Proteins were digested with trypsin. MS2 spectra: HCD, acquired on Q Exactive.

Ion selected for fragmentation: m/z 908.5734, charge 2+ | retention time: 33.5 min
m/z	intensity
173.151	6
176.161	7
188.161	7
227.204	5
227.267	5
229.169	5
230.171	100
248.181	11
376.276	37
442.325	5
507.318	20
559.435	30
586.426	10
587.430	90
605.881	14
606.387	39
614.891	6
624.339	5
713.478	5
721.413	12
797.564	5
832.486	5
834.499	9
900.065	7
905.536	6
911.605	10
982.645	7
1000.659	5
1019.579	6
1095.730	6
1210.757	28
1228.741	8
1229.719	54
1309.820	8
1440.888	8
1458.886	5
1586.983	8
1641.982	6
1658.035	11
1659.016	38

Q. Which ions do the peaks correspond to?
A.
| m/z | ion |
|---|---|
| 376.28 | y1 |
| 507.32 | y2 |
| 606.39 | y3 |
| 721.41 | y4 |
| 834.50 | y5 |
| 905.54 | y6 |
| 1019.58 | y7 |
| 1229.72 | y9 |
| 587.43 | b1 |
| 797.56 | b3 |
| 911.61 | b4 |
| 982.65 | b5 |
| 1095.73 | b6 |
| 1210.76 | b7 |
| 605.88 | b7^2 |
| 1309.82 | b8 |
| 559.44 | a1 |
| 900.07 | precursor-NH3^2 |
| 624.34 | internal PLNALD |
| 230.17 | intact tag |

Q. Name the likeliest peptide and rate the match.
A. [+229.1629]-K[+229.1629]PLNALDVMK[+229.1629]
How sure: confident, 99%
Other possibilities: none